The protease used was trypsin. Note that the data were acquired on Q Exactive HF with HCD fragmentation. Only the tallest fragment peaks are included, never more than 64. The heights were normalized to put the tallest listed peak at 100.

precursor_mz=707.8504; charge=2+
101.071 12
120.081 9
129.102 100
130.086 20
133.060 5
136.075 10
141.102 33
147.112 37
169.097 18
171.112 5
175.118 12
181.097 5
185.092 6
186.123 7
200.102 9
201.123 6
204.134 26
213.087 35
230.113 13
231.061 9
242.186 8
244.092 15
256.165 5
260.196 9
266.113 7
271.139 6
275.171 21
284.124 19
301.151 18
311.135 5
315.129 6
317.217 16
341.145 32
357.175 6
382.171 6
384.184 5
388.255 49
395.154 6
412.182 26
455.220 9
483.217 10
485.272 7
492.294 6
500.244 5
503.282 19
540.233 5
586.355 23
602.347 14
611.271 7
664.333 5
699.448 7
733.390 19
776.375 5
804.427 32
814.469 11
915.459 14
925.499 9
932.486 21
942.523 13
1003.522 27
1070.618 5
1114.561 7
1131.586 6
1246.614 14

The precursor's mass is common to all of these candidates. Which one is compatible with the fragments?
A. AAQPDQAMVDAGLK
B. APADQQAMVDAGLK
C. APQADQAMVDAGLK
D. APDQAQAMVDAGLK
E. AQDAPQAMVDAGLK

Result: D, APDQAQAMVDAGLK. Matching the b and y ions to the spectrum gives 12 for A, 13 for B, 13 for C, 17 for D and 13 for E.

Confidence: very strong, 99%
Identified fragments: {"y(1)-H2O": 129.102, "y(4)": 388.255, "y(1)": 147.112, "internal-PD": 213.087, "a(2)": 141.102, "y(8)": 804.427, "internal-PDQ": 341.145, "y(10)": 1003.522, "b(4)": 412.182, "y(9)": 932.486, "y(1)-NH3": 130.086, "y(7)": 733.390, "y(5)": 503.282, "b(3)": 284.124, "b(2)": 169.097, "y(3)": 317.217, "internal-DQ": 244.092, "y(6)": 602.347, "y(12)": 1246.614, "y(9)-NH3": 915.459, "Imm-Q": 101.071, "b(5)": 483.217, "internal-QA": 200.102, "y(2)": 260.196, "y(2)-H2O": 242.186, "b(6)": 611.271, "y(5)-H2O": 485.272, "b(3)-H2O": 266.113, "y(11)-NH3": 1114.561, "internal-PD-CO": 185.092, "internal-DQA": 315.129, "internal-DAGL": 357.175, "y(11)": 1131.586, "b(4)-NH3": 395.154, "internal-AQA": 271.139, "a(4)": 384.184, "internal-GL": 171.112}